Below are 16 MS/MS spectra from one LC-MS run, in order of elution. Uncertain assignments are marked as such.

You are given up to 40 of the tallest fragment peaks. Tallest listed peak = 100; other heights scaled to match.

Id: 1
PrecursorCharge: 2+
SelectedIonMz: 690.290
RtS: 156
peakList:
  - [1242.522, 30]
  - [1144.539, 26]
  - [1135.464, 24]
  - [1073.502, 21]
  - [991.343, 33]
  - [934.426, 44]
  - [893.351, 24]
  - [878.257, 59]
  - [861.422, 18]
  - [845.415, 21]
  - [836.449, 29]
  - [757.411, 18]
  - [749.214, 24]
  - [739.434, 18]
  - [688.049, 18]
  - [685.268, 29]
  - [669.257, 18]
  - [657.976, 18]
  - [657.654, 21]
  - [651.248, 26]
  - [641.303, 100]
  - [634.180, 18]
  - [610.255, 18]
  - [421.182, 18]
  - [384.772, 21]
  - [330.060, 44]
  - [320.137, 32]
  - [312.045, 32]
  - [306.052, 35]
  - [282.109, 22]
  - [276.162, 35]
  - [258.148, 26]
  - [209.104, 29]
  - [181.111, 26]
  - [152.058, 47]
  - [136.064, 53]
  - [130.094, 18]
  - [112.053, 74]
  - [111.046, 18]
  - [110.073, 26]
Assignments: 861.422 -> y7+, 1242.522 -> y10+, 209.104 -> b2+, 749.214 -> b6+, 878.257 -> b7+, 991.343 -> b8+, 258.148 -> y2-H2O+, 1073.502 -> y9-H3PO4+, 1144.539 -> y10-H3PO4+, 320.137 -> b3-H2O+, 421.182 -> b4-H3PO4+, 181.111 -> a2+, 641.303 -> parent-H3PO4++, 110.073 -> Imm-H
Matches:
1. HAET[Phospho]DDELLEK (prob. 99%)
Molecular formula: C54H87N14O26P
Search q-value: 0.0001
Precursor neutral mass: 1378.565 Da
Stretches of unproven order: E3-T4, L9-K11

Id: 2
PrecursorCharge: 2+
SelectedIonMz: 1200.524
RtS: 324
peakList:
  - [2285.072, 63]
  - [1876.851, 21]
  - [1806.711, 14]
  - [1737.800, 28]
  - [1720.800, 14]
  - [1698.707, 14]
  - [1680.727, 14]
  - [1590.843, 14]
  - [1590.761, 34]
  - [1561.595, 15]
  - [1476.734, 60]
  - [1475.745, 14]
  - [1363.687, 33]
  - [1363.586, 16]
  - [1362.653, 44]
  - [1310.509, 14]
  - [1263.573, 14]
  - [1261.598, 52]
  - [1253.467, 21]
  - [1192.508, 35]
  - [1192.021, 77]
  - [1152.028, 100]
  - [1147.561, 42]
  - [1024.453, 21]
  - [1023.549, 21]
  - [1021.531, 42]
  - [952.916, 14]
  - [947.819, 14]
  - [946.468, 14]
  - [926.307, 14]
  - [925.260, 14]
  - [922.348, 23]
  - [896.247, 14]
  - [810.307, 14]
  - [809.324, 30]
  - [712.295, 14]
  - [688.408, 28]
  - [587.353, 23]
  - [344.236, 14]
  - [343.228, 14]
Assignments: 343.228 -> y3+, 587.353 -> y5+, 688.408 -> y6+, 1147.561 -> y11+, 1261.598 -> y12+, 1362.653 -> y13+, 1475.745 -> y14+, 1590.761 -> y15+, 1737.800 -> y16+, 952.916 -> y17++, 1253.467 -> b11+, 1310.509 -> b12+, 1720.800 -> y16-NH3+, 712.295 -> b7-H3PO4+, 1192.021 -> parent-NH3++
Matches:
1. FSSSSS[Phospho]FDLTNGGSEETPFPVK (prob. 35%)
2. FSSS[Phospho]SSFDLTNGGSEETPFPVK (prob. 15%)
3. FSSSS[Phospho]SFDLTNGGSEETPFPVK (prob. 15%)
4. FSS[Phospho]SSSFDLTNGGSEETPFPVK (prob. 10%)
Precursor neutral mass: 2399.033 Da

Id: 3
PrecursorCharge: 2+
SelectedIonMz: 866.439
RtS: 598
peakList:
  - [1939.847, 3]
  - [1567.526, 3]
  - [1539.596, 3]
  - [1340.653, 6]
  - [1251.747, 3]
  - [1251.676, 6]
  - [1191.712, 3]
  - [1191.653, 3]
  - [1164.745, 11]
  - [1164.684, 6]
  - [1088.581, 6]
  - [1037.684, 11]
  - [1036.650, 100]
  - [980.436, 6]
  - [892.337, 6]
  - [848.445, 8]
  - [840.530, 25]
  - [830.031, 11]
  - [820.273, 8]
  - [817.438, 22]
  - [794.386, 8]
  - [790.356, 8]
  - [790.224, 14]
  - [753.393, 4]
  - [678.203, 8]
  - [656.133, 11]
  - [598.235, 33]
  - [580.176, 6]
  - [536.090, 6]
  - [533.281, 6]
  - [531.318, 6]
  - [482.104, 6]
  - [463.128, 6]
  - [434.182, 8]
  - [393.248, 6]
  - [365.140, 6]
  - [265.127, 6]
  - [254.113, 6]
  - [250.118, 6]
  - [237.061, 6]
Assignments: 531.318 -> y5+, 840.530 -> y8+, 1036.650 -> y10+, 1251.747 -> y12+, 892.337 -> b8+, 463.128 -> b4-H2O+, 678.203 -> b6-H2O+, 817.438 -> parent-H3PO4++
Matches:
1. DS[Phospho]PTSQPVPIVALATR (prob. 70%)
2. DSPT[Phospho]SQPVPIVALATR (prob. 15%)
Precursor neutral mass: 1730.863 Da

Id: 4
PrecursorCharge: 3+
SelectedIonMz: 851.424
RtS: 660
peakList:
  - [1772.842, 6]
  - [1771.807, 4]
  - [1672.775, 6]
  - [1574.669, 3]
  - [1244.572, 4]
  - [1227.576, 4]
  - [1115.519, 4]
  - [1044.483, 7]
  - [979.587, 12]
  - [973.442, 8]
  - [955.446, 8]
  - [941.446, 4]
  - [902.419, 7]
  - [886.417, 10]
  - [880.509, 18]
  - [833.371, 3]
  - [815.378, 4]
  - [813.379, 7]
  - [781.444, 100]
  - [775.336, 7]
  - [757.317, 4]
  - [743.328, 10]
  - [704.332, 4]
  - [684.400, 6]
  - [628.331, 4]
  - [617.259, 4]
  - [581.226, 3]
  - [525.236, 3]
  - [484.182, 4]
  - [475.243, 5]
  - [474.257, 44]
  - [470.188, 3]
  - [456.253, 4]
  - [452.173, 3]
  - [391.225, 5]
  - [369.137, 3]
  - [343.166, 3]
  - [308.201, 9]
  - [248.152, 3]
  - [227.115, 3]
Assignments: 474.257 -> y4+, 684.400 -> y6+, 781.444 -> y7+, 391.225 -> y7++, 880.509 -> y8+, 979.587 -> y9+, 902.419 -> b8+, 973.442 -> b9+, 1044.483 -> b10+, 1115.519 -> b11+, 1244.572 -> b12+, 1672.775 -> b16+, 1771.807 -> b17+, 456.253 -> y4-H2O+, 369.137 -> b3-H2O+, 470.188 -> b4-H2O+, 955.446 -> b9-H2O+
Matches:
1. EEQTETLAAAAEAEEVVPPIPETK (prob. 90%)
Molecular formula: C110H178N26O43
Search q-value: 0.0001
Precursor neutral mass: 2551.250 Da
Stretches of unproven order: E1-A8, A13-E15, P19-I20, P21-K24

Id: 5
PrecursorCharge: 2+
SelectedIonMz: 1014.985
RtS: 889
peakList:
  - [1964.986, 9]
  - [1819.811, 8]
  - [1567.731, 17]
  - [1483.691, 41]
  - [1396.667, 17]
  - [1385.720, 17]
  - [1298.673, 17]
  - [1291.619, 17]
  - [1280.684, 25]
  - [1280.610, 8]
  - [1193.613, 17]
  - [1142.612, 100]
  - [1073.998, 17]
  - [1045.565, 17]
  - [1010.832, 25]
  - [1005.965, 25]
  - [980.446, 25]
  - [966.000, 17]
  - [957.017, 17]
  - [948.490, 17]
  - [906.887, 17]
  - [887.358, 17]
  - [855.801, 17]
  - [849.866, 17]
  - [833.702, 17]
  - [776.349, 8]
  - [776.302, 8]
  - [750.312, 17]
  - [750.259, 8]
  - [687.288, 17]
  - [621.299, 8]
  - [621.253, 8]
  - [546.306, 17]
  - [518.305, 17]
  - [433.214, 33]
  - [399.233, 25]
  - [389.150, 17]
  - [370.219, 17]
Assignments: 1045.565 -> y10+, 1142.612 -> y11+, 1396.667 -> y13+, 1483.691 -> y14+, 433.214 -> b4+, 546.306 -> b5+, 887.358 -> b8+, 1567.731 -> b15+, 1291.619 -> y12-H2O+, 1298.673 -> y13-H3PO4+, 1385.720 -> y14-H3PO4+, 518.305 -> a5+, 966.000 -> parent-H3PO4++, 1005.965 -> parent-H2O++
Matches:
1. FDGLLSSS[Phospho]PPNSSVVSSLR (prob. 80%)
2. FDGLLSS[Phospho]SPPNSSVVSSLR (prob. 10%)
Precursor neutral mass: 2027.955 Da

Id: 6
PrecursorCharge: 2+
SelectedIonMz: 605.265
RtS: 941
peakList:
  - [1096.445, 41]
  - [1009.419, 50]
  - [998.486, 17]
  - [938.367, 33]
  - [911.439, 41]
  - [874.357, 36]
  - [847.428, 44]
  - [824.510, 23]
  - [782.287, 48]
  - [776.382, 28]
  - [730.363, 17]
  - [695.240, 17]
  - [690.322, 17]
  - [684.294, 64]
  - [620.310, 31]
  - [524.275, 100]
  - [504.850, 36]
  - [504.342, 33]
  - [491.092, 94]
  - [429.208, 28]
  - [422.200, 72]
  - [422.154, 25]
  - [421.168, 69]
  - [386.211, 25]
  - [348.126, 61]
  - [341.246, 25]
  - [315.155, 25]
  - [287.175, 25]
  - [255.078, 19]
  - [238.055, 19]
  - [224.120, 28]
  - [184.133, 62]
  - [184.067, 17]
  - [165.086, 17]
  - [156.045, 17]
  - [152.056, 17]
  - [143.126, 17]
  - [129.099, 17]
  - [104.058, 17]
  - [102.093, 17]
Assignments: 695.240 -> y5+, 348.126 -> y5++, 782.287 -> y6+, 938.367 -> y8+, 1009.419 -> y9+, 1096.445 -> y10+, 684.294 -> y6-H3PO4+, 911.439 -> y9-H3PO4+
Matches:
1. ISAGVSSM[Oxidation]S[Phospho]FK (prob. 75%)
2. ISAGVSS[Phospho]M[Oxidation]SFK (prob. 20%)
Precursor neutral mass: 1208.515 Da

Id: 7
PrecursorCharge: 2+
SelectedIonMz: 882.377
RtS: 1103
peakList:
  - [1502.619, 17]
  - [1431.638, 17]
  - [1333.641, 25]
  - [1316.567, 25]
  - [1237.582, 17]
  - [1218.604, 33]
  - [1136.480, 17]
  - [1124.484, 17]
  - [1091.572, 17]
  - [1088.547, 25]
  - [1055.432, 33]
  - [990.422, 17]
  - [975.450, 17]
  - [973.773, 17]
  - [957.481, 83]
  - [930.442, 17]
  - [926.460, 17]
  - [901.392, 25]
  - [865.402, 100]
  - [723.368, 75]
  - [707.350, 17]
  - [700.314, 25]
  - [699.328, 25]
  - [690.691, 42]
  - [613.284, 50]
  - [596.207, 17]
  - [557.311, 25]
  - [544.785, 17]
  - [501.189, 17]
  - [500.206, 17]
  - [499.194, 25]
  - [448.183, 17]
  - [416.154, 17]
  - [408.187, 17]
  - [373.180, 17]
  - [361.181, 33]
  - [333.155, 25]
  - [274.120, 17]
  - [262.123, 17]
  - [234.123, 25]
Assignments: 361.181 -> y3+, 557.311 -> y5+, 1316.567 -> y12+, 1502.619 -> y14+, 262.123 -> b2+, 333.155 -> b3+, 448.183 -> b4+, 723.368 -> y7-H3PO4+, 957.481 -> y9-H3PO4+, 1218.604 -> y12-H3PO4+, 1333.641 -> y13-H3PO4+, 234.123 -> a2+
Matches:
1. NFADGGFSFPS[Phospho]PVADR (prob. 90%)
Molecular formula: C76H107N20O27P
Precursor neutral mass: 1762.739 Da
Stretches of unproven order: N1-F2, G5-S11, P12-V13, A14-R16

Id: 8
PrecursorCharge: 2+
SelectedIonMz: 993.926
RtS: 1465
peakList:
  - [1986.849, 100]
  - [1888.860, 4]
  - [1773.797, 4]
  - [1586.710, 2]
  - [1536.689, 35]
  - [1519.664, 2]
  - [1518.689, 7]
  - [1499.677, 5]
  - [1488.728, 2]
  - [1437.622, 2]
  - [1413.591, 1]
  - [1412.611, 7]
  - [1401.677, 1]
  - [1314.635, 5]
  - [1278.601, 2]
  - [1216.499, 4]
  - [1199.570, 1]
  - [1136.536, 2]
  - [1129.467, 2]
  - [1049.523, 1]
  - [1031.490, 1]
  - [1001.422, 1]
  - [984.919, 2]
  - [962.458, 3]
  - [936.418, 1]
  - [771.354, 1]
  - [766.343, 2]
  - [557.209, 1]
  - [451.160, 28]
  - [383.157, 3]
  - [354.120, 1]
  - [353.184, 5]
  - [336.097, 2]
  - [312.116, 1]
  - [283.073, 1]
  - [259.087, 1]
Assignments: 283.073 -> y2+, 451.160 -> y4+, 1001.422 -> y9+, 1129.467 -> y11+, 1216.499 -> y12+, 1412.611 -> y14+, 1499.677 -> y15+, 1586.710 -> y16+, 259.087 -> b2+, 771.354 -> b8+, 1437.622 -> b15+, 1536.689 -> b16+, 336.097 -> y3-H2O+, 353.184 -> y4-H3PO4+, 1031.490 -> y11-H3PO4+, 1314.635 -> y14-H3PO4+, 1401.677 -> y15-H3PO4+, 1488.728 -> y16-H3PO4+, 312.116 -> b3-H2O+, 383.157 -> b4-H2O+, 1518.689 -> b16-H2O+, 1519.664 -> b16-NH3+, 1773.797 -> b19-H3PO4+, 984.919 -> parent-H2O++, 1986.849 -> parent+
Matches:
1. EEAASSPVSGAADHQVPAS[Phospho]P (prob. 99%)
Molecular formula: C79H124N23O35P
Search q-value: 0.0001
Precursor neutral mass: 1985.837 Da
Stretches of unproven order: P7-V8, G10-A11, A12-Q15, P17-A18, S19-P20

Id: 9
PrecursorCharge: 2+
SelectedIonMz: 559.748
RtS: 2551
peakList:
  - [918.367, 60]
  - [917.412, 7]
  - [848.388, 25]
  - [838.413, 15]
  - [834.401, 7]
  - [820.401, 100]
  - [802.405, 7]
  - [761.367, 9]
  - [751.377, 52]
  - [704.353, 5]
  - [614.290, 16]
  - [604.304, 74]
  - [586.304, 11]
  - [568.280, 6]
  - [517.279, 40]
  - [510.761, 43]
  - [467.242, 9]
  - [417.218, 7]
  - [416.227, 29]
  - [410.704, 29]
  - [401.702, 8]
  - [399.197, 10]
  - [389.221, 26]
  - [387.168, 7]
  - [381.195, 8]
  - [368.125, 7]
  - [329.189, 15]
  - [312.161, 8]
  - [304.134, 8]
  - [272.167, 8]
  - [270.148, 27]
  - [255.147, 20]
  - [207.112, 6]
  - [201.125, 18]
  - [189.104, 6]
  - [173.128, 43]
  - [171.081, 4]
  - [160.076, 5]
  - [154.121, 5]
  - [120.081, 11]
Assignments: 272.167 -> y2+, 329.189 -> y3+, 416.227 -> y4+, 517.279 -> y5+, 604.304 -> y6+, 751.377 -> y7+, 918.367 -> y8+, 201.125 -> b2+, 368.125 -> b3+, 255.147 -> y2-NH3+, 312.161 -> y3-NH3+, 399.197 -> y4-NH3+, 586.304 -> y6-H2O+, 820.401 -> y8-H3PO4+, 410.704 -> y8-H3PO4++, 467.242 -> y9-H3PO4++, 270.148 -> b3-H3PO4+, 417.218 -> b4-H3PO4+, 173.128 -> a2+, 510.761 -> parent-H3PO4++, 120.081 -> Imm-F
Matches:
1. SLS[Phospho]FSTSGPR (prob. 99%)
Molecular formula: C44H72N13O19P
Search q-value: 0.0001
Precursor neutral mass: 1117.481 Da
Stretches of unproven order: S1-L2, P9-R10

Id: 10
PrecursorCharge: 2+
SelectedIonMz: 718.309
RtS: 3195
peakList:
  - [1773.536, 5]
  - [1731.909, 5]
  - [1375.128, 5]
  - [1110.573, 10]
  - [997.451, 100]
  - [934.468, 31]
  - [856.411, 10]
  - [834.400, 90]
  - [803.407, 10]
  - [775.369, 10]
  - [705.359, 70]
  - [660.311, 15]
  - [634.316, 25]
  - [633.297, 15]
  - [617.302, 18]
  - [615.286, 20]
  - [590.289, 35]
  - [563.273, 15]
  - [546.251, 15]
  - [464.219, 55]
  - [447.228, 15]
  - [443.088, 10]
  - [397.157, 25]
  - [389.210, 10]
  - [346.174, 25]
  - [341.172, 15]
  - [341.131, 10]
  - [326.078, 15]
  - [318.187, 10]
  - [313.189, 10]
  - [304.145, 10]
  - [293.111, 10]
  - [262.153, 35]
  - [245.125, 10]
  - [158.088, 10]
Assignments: 262.153 -> y2+, 464.219 -> y4+, 563.273 -> y5+, 634.316 -> y6+, 705.359 -> y7+, 834.400 -> y8+, 997.451 -> y9+, 326.078 -> b3+, 245.125 -> y2-NH3+, 546.251 -> y5-NH3+, 617.302 -> y6-NH3+, 590.289 -> y11-H3PO4++, 633.297 -> b6-H3PO4+, 775.369 -> b8-H3PO4+
Matches:
1. ASS[Phospho]LYEAAVSDSR (prob. 85%)
2. AS[Phospho]SLYEAAVSDSR (prob. 15%)
Molecular formula: C56H91N16O26P
Precursor neutral mass: 1434.603 Da
Stretches of unproven order: A1-S3, S10-D11, S12-R13

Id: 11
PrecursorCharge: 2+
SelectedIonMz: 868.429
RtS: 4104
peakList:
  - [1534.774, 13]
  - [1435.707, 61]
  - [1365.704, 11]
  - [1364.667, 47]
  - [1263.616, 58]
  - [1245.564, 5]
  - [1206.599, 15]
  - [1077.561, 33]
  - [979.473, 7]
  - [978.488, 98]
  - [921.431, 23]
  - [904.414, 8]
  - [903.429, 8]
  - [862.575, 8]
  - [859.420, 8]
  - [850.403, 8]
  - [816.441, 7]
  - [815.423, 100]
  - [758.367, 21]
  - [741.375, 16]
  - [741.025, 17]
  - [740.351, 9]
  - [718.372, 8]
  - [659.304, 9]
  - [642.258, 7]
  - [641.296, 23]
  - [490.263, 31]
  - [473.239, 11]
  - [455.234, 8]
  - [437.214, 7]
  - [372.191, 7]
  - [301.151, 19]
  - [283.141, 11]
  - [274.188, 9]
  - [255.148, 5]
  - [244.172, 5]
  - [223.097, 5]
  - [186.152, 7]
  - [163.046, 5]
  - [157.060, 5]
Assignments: 274.188 -> y2+, 490.263 -> y4+, 718.372 -> y6+, 815.423 -> y7+, 978.488 -> y8+, 1077.561 -> y9+, 1206.599 -> y10+, 1263.616 -> y11+, 1364.667 -> y12+, 1435.707 -> y13+, 1534.774 -> y14+, 301.151 -> b3+, 372.191 -> b4+, 473.239 -> b5+, 659.304 -> b7+, 758.367 -> b8+, 921.431 -> b9+, 283.141 -> b3-H2O+, 641.296 -> b7-H2O+, 740.351 -> b8-H2O+, 903.429 -> b9-H2O+, 904.414 -> b9-NH3+, 859.420 -> parent-H2O++
Matches:
1. NSVATGEVYPLDSEVR (prob. 99%)
Molecular formula: C74H118N20O28
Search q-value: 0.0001
Precursor neutral mass: 1734.843 Da
Stretches of unproven order: N1-S2, L11-D12, S13-E14, V15-R16

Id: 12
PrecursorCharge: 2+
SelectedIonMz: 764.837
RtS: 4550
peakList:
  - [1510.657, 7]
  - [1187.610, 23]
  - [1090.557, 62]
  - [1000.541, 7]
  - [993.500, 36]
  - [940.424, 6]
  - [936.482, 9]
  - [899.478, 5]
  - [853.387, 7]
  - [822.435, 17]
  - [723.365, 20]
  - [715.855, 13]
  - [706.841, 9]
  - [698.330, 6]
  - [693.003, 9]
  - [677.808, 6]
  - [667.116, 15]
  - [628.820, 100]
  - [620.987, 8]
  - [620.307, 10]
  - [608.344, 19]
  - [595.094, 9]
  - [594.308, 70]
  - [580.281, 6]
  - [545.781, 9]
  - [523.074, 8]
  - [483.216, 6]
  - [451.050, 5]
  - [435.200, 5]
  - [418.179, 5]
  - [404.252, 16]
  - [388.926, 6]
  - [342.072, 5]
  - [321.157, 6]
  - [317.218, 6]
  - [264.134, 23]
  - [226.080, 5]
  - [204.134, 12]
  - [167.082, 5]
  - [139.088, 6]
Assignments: 204.134 -> y2+, 317.218 -> y3+, 404.252 -> y4+, 608.344 -> y6+, 723.365 -> y7+, 822.435 -> y8+, 936.482 -> y9+, 993.500 -> y10+, 1090.557 -> y11+, 545.781 -> y11++, 1187.610 -> y12+, 594.308 -> y12++, 677.808 -> y13++, 342.072 -> b3+, 628.820 -> y13-H3PO4++, 715.855 -> parent-H3PO4++
Matches:
1. SSS[Phospho]PPGNVDGFSIGK (prob. 98%)
Molecular formula: C62H98N17O26P
Taxon: Arabidopsis thaliana
Precursor neutral mass: 1527.659 Da
Stretches of unproven order: G10-F11, G14-K15

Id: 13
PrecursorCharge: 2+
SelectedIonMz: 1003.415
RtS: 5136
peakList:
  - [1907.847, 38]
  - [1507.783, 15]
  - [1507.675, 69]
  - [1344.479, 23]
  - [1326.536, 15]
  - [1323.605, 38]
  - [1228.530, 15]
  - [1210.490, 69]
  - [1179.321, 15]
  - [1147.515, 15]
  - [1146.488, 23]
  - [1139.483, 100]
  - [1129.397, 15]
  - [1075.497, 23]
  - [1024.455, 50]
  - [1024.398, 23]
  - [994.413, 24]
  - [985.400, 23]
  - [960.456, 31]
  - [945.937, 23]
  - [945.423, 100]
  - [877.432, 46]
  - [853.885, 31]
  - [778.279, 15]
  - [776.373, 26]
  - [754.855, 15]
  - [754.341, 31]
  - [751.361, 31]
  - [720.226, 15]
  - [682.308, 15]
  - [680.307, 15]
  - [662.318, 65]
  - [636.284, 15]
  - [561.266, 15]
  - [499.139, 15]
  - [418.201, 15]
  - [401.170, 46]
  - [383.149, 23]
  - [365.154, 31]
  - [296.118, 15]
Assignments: 418.201 -> y4+, 662.318 -> y6+, 776.373 -> y7+, 877.432 -> y8+, 1024.455 -> y9+, 1139.483 -> y10+, 1210.490 -> y11+, 1323.605 -> y12+, 1507.675 -> y14+, 754.341 -> y14++, 499.139 -> b4+, 1129.397 -> b10+, 1344.479 -> b12+, 853.885 -> y16-NH3++, 401.170 -> b4-H3PO4+, 994.413 -> parent-H2O++
Matches:
1. TT[Phospho]SEPSLADM[Oxidation]TNPFGGER (prob. 40%)
2. TTS[Phospho]EPSLADM[Oxidation]TNPFGGER (prob. 35%)
3. T[Phospho]TSEPSLADM[Oxidation]TNPFGGER (prob. 15%)
Precursor neutral mass: 2004.815 Da

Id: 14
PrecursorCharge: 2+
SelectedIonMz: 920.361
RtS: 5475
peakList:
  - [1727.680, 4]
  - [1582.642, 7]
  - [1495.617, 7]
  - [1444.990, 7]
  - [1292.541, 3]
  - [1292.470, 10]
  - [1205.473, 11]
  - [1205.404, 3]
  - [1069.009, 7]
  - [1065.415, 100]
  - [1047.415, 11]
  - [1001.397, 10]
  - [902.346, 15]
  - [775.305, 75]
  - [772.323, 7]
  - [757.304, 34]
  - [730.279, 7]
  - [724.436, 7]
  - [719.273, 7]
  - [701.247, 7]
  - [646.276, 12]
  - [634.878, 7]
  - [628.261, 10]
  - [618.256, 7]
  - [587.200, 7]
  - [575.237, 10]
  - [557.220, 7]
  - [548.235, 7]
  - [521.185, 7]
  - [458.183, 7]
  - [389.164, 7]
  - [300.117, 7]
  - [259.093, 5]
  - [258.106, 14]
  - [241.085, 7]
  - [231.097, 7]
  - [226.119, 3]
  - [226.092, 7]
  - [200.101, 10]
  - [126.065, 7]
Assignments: 548.235 -> y5+, 1065.415 -> y10+, 1495.617 -> y14+, 1582.642 -> y15+, 258.106 -> b3+, 575.237 -> b6+, 646.276 -> b7+, 775.305 -> b8+, 1205.473 -> b12+, 1292.470 -> b13+, 259.093 -> y2-NH3+, 1047.415 -> y10-H2O+, 557.220 -> b6-H2O+, 628.261 -> b7-H2O+, 757.304 -> b8-H2O+, 1001.397 -> b10-H2O+, 231.097 -> internal TE
Matches:
1. GEASTEAEPM[Oxidation]DASSNAQE (prob. 90%)
Molecular formula: C70H110N20O36S
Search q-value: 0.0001
Taxon: Arabidopsis thaliana
Precursor neutral mass: 1838.707 Da
Stretches of unproven order: G1-A3, T5-E6, P9-A12, S14-E18

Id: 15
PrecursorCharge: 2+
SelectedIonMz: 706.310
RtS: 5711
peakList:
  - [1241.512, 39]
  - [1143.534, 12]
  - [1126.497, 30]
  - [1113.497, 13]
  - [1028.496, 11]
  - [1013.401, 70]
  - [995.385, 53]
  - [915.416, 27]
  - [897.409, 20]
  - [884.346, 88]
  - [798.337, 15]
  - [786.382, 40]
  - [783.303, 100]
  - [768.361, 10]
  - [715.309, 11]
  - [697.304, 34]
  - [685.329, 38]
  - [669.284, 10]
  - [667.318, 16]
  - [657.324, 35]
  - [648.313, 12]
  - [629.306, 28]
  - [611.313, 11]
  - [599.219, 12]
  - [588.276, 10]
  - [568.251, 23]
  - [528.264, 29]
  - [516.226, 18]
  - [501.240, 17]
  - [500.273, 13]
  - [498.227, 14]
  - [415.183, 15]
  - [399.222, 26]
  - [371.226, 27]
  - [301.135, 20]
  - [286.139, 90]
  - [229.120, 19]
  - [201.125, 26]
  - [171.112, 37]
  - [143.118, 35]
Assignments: 599.219 -> y4+, 783.303 -> y6+, 884.346 -> y7+, 1013.401 -> y8+, 1241.512 -> y10+, 171.112 -> b2+, 286.139 -> b3+, 399.222 -> b4+, 528.264 -> b5+, 629.306 -> b6+, 201.125 -> y2-H3PO4+, 501.240 -> y4-H3PO4+, 588.276 -> y5-H3PO4+, 685.329 -> y6-H3PO4+, 786.382 -> y7-H3PO4+, 915.416 -> y8-H3PO4+, 995.385 -> y8-H2O+, 1028.496 -> y9-H3PO4+, 1143.534 -> y10-H3PO4+, 143.118 -> a2+, 371.226 -> a4+, 500.273 -> a5+, 657.324 -> parent-H3PO4++, 697.304 -> parent-H2O++, 415.183 -> internal ETPS
Matches:
1. GLDIETPSHYT[Phospho]V (prob. 95%)
Molecular formula: C59H91N14O24P
Precursor neutral mass: 1410.605 Da
Stretches of unproven order: G1-L2, P7-S8, H9-V12

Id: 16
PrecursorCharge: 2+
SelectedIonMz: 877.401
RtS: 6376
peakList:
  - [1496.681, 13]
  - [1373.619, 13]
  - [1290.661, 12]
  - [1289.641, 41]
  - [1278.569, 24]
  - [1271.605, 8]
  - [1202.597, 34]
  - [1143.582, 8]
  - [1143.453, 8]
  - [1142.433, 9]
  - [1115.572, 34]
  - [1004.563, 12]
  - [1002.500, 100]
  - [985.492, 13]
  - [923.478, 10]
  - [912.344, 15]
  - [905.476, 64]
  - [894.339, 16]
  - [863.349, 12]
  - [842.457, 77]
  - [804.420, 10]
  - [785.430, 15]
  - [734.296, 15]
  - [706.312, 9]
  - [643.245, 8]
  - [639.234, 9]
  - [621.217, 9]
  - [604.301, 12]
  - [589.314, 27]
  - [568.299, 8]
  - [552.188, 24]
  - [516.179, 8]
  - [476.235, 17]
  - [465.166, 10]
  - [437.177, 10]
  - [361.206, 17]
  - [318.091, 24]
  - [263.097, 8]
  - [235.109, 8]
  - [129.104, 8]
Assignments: 361.206 -> y3+, 476.235 -> y4+, 589.314 -> y5+, 785.430 -> y7+, 842.457 -> y8+, 1002.500 -> y9+, 1115.572 -> y10+, 1202.597 -> y11+, 1289.641 -> y12+, 318.091 -> b3+, 465.166 -> b4+, 552.188 -> b5+, 639.234 -> b6+, 912.344 -> b8+, 1278.569 -> b12+, 1271.605 -> y12-H2O+, 621.217 -> b6-H2O+, 734.296 -> b7-H2O+, 894.339 -> b8-H2O+
Matches:
1. SDDFSSLC[Carbamidomethyl]GPVIDDVK (prob. 99%)
Molecular formula: C74H116N18O29S
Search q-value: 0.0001
Precursor neutral mass: 1752.787 Da
Stretches of unproven order: S1-D3, P10-V11, D14-K16

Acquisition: The biological source of the sample is Arabidopsis thaliana. For digestion, trypsin was used. The instrument in this experiment was TripleTOF 5600.